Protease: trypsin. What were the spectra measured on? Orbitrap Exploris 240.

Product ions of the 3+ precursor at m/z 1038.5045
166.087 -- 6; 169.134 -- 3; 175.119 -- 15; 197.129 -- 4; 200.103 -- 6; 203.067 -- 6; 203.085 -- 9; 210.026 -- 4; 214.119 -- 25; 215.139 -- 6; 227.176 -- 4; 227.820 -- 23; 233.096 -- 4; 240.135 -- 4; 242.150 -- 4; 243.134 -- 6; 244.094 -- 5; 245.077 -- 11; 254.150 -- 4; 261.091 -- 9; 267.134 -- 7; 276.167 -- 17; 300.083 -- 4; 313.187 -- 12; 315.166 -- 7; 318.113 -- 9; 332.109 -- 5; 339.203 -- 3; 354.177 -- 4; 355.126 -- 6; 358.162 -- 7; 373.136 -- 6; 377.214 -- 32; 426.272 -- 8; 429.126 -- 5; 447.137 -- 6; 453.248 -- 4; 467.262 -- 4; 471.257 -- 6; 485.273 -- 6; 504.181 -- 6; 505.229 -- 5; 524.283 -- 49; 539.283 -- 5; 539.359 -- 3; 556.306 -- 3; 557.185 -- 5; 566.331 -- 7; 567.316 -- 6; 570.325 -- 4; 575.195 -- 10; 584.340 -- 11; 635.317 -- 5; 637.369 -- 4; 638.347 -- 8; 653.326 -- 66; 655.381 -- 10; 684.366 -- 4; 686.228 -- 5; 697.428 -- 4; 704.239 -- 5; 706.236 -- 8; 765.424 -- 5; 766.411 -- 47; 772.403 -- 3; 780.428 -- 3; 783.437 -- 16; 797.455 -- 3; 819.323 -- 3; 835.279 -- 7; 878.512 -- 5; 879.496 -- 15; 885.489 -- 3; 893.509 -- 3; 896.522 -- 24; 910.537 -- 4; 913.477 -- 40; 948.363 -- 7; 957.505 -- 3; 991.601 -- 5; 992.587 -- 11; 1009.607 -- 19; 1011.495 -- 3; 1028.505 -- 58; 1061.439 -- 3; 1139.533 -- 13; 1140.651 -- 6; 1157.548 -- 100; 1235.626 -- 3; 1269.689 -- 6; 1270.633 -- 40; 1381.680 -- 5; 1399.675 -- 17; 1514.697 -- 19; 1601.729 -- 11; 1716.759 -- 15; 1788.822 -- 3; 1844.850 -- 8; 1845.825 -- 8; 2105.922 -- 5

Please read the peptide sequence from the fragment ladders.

Taking the precursor at m/z 1038.5045 with its charge of 3+, we get a neutral mass of 3112.492 Da.

Start at 19.018 (water plus a proton) and follow the y series from the C-terminus:
y1 175.119: +156.101 = R
y2 276.167: +101.048 = T
y3 377.214: +101.047 = T
y4 524.283: +147.069 = F
y5 653.326: +129.043 = E
y6 766.411: +113.085 = L/I
y7 913.477: +147.066 = F
y8 1028.505: +115.028 = D
y9 1157.548: +129.043 = E
y10 1270.633: +113.085 = L/I
y11 1399.675: +129.042 = E
y12 1514.697: +115.022 = D
y13 1601.729: +87.032 = S
y14 1716.759: +115.030 = D
Remainder from the last y ion to MH+: 1396.74 = a stretch of undetermined residues

b ladder, starting at 1.007 for a proton, read from the N-terminus:
b2 214.119: +213.112 = a gap (could be G + R, or N + V, in either order)
b3 313.187: +99.068 = V
b5 471.257: +158.070 = a gap (could be A + S, or G + T, in either order)
b6 584.340: +113.083 = L/I
b7 655.381: +71.041 = A
b8 783.437: +128.056 = Q
b9 896.522: +113.085 = L/I
b10 1009.607: +113.085 = L/I
b11 1140.651: +131.044 = M
b12 1269.689: +129.038 = E

The complement of y 1716.759 lies 128.06 from b 1269.689: a gap (could be Q, or A + G, in either order)

These singly charged ions give only part of the sequence: [213.112 Da]V[158.070 Da]LAQLLME[128.06 Da]DSDELEDFLEFTTR. Read L as L or I.

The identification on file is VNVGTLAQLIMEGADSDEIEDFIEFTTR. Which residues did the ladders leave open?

VN accounts for the 213.112 gap (calc. 213.111).
GT accounts for the 158.070 gap (calc. 158.069).
GA accounts for the 128.06 gap (calc. 128.059).
The peptide's calculated mass is 3112.491 Da.

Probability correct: 99%
Interpreted peaks:
m/z 175.119: y(1)+
m/z 197.129: int TL-H2O
m/z 200.103: int AQ
m/z 203.067: int DS
m/z 214.119: b(2)+
m/z 215.139: int TL
m/z 227.176: int LI
m/z 233.096: int ME-CO
m/z 242.150: int QL
m/z 243.134: int EI
m/z 244.094: int GAD
m/z 245.077: int DE
m/z 261.091: int ME
m/z 276.167: y(2)+
m/z 313.187: b(3)+
m/z 318.113: int MEG
m/z 332.109: int SDE
m/z 358.162: int DEI
m/z 373.136: int EGAD
m/z 377.214: y(3)+
m/z 426.272: int LAQL
m/z 447.137: int DSDE
m/z 453.248: b(5)-H2O+
m/z 471.257: b(5)+
m/z 505.229: int IEDF
m/z 524.283: y(4)+
m/z 566.331: b(6)-H2O+
m/z 567.316: b(6)-NH3+
m/z 584.340: b(6)+
m/z 635.317: y(5)-H2O+
m/z 637.369: b(7)-H2O+
m/z 638.347: b(7)-NH3+
m/z 653.326: y(5)+
m/z 655.381: b(7)+
m/z 765.424: b(8)-H2O+
m/z 766.411: y(6)+
m/z 783.437: b(8)+
m/z 878.512: b(9)-H2O+
m/z 879.496: b(9)-NH3+
m/z 896.522: b(9)+
m/z 913.477: y(7)+
m/z 991.601: b(10)-H2O+
m/z 992.587: b(10)-NH3+
m/z 1009.607: b(10)+
m/z 1028.505: y(8)+
m/z 1139.533: y(9)-H2O+
m/z 1140.651: b(11)+
m/z 1157.548: y(9)+
m/z 1269.689: b(12)+
m/z 1270.633: y(10)+
m/z 1399.675: y(11)+
m/z 1514.697: y(12)+
m/z 1601.729: y(13)+
m/z 1716.759: y(14)+